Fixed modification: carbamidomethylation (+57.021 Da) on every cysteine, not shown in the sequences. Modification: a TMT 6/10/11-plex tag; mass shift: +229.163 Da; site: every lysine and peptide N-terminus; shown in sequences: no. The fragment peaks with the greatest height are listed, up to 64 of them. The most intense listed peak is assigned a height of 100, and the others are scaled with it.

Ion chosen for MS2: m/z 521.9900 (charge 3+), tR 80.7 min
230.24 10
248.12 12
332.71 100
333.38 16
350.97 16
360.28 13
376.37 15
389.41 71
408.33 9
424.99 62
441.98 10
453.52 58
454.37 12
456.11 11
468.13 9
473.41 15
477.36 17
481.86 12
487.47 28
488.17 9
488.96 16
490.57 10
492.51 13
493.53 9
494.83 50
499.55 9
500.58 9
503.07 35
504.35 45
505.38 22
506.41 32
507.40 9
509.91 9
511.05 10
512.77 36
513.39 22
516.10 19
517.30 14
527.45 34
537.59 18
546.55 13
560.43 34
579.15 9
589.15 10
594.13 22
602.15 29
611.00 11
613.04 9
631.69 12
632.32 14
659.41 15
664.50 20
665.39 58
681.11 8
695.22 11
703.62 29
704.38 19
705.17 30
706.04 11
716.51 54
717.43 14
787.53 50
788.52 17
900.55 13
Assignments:
360.28 → y3
473.41 → y4
560.43 → y5
659.41 → y6
716.51 → y7
787.53 → y8
900.55 → y9
527.45 → b3
664.50 → b4
332.71 → b4(2+)
389.41 → b5(2+)
424.99 → b6(2+)
453.52 → b7(2+)
503.07 → b8(2+)
546.55 → b9(2+)
631.69 → b11(2+)
537.59 → b9-18(2+)
594.13 → b10-18(2+)
516.10 → p-18(3+)
717.43 → y7 M+1
788.52 → y8 M+1
ID: ALIHLAGVSLGQR (prob. 99%)
Molecular formula: C67[13C]4H123N20[15N]O18
Explained intensity: 48%
Bond coverage: 9 of 12
From protein: DNA (cytosine-5)-methyltransferase 1 (Dnmt1, P13864)
Location: 589-601

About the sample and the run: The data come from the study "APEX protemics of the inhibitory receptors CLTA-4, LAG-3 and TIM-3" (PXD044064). Source species: Mus musculus. Experimental condition: strain: CL4 TCR transgenic BALB/c; material: CD8+ cytotoxic T cells; medium: IL-2 medium; extract: streptavidin pull-down of APEX2 biotinylated proteins. Proteolytic enzyme: trypsin. Instrument: Orbitrap Fusion (fragmentation by CID). Fragments were measured at unit resolution, so match them within 0.5 m/z.